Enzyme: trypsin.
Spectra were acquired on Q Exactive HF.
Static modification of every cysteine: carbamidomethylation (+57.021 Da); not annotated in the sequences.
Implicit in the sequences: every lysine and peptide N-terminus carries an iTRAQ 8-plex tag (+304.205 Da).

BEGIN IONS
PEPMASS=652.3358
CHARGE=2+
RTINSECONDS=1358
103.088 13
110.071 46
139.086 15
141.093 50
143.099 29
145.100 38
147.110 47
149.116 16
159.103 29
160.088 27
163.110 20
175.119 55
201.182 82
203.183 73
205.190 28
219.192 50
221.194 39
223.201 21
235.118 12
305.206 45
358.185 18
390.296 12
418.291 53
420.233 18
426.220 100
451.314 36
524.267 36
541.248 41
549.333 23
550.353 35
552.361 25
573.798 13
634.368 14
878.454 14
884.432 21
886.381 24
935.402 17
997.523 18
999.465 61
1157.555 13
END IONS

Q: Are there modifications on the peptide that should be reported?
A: Nope.

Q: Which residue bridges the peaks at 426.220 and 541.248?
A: The two peaks differ by 115.028; this matches aspartate (D), residue mass 115.027.

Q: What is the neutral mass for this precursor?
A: 1302.657 Da, obtained as 2 × (m/z − 1.00728).

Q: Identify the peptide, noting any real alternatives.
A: LMVDDHNR (0.99)

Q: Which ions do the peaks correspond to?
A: y1 (175.119), y3 (426.220), y4 (541.248), y7 (886.381), b1 (418.291), b2 (549.333), b5 (878.454), a1 (390.296), imm. H (110.071)

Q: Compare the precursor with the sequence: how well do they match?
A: Error in ppm: -6.7 (calculated m/z 652.3401).

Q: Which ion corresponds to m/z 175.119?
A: Assignment for m/z 175.119: y1, i.e. the last residue (R), charge 1+.